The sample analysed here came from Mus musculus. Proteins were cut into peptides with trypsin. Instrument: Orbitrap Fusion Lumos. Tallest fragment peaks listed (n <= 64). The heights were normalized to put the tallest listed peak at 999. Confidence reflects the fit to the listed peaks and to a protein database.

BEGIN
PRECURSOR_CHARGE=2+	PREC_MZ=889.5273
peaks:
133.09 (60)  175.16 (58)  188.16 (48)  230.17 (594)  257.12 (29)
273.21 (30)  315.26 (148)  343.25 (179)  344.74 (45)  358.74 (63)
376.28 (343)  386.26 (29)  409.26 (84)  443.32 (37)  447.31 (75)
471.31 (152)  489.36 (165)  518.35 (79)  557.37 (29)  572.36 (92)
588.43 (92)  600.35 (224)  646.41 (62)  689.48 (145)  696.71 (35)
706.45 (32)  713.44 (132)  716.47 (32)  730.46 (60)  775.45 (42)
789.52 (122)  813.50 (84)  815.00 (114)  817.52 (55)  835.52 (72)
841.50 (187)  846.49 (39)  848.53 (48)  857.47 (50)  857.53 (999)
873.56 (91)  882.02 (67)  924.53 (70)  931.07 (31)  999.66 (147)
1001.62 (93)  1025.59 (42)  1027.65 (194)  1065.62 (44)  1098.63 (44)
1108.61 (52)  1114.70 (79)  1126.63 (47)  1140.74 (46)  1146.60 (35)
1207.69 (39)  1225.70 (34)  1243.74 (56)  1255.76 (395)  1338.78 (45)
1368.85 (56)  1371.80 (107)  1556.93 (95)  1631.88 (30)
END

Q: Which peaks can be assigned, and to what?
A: y1 (376.28); y2 (489.36); y3 (588.43); y4 (689.48); y7 (1065.62); b1 (343.25); b2 (471.31); b3 (600.35); b4 (713.44); b5 (841.50); y6-64 (873.56); y7-64 (1001.62); y8-64 (1114.70); y9-64 (1243.74); y10-64 (1371.80); b6-64 (924.53); b7-64 (1025.59); b8-64 (1126.63); b9-64 (1225.70); b10-64 (1338.78); a1 (315.26); a2 (443.32); a3 (572.36); a5 (813.50); p-64^2+ (857.53); tag ion (230.17)

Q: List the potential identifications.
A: [TMT6plex]-IQELQM[Oxidation]TTVLK[TMT6plex] [0.99]